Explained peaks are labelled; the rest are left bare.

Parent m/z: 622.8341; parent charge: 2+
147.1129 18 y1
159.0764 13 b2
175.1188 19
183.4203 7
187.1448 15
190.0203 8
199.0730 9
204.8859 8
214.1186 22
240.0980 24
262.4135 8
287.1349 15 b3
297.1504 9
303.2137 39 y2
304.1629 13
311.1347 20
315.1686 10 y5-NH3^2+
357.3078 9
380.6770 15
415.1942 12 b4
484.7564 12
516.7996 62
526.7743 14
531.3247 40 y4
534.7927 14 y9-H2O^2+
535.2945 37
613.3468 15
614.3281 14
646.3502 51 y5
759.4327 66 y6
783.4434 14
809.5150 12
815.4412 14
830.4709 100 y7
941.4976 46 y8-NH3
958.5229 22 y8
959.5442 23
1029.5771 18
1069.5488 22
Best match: SAQQALDLDRK
How sure: 0.99
Mods: none
Formula: C51H89N17O19
Theoretical neutral mass: 1243.6521 Da
Error: +1.3 ppm
Backbone bonds with an ion: 8 of 10
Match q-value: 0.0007
Source protein: Spliceosome associated factor 3, U4/U6 recycling protein (Sart3, D3ZAS8)
Taxon: Rattus norvegicus
Neutral mass: 1243.654 Da
Order not shown by the fragments: S1-A2, L8-D9

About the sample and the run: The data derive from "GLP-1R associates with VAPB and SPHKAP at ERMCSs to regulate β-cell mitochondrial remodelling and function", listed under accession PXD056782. Sample from Rattus norvegicus. The sample: material: beta cell line (insulinoma cells); extract: anti-FLAG co-immunoprecipitate, on-bead tryptic digest. Protease: trypsin. The peptide ions were fragmented by HCD; the mass spectrometer was Q Exactive.